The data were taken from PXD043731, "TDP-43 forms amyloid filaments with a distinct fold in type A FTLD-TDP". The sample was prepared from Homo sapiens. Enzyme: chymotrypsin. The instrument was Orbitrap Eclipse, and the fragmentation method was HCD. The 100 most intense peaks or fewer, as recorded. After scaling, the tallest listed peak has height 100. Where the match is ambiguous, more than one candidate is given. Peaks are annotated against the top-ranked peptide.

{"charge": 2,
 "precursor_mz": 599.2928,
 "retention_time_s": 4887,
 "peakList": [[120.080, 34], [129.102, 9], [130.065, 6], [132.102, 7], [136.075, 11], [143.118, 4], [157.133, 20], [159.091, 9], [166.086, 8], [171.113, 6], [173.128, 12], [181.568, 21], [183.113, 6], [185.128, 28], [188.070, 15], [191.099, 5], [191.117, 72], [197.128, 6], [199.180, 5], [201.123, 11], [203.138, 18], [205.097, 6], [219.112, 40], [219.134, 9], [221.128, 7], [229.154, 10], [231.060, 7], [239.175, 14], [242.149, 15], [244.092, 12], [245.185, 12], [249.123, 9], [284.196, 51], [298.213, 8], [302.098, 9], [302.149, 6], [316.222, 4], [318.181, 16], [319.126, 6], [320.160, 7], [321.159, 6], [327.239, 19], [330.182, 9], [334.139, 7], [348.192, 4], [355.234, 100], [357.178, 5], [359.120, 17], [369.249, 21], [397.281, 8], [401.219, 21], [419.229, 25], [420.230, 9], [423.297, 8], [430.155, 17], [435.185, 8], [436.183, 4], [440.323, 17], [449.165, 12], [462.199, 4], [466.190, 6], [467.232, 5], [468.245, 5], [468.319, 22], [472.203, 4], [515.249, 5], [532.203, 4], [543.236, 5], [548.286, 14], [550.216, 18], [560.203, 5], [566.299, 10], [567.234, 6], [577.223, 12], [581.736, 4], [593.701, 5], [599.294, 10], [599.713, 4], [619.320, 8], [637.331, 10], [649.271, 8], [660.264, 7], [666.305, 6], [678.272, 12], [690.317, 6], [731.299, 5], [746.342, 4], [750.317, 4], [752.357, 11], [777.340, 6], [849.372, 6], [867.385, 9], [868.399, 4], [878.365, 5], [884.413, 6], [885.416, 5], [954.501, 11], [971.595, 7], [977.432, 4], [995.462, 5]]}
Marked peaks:
- immonium F, 120.080
- y2-H2O, 185.128
- a2, 191.117
- y2, 203.138
- b2, 219.112
- ADD internal, 302.098
- TFA-H2O internal, 302.149
- b3, 318.181
- TFA internal, 320.160
- FVT-H2O internal, 330.182
- FAD internal, 334.139
- FVT internal, 348.192
- DQI internal, 357.178
- DDQ internal, 359.120
- b4-H2O, 401.219
- b4, 419.229
- b4 isotope, 420.230
- ADDQ internal, 430.155
- TFAD internal, 435.185
- FADD internal, 449.165
- DDQI internal, 472.203
- y5-H2O, 543.236
- b5-H2O, 548.286
- b5, 566.299
- p++, 599.294
- b6-H2O, 619.320
- b6, 637.331
- b7, 752.357
- b8-H2O, 849.372
- b8, 867.385
- b9-H2O, 977.432
Possible identities: {"AFVTFADDQIA": "99%"}
Mods: none
Elemental formula: C55H80N12O18
Mass error: -0.3 ppm
Cleavages seen: 8 of 10
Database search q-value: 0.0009
Source protein: TAR DNA-binding protein 43 (TARDBP, Q13148)
Measured neutral mass: 1196.571 Da
Termini: one end was not made by the enzyme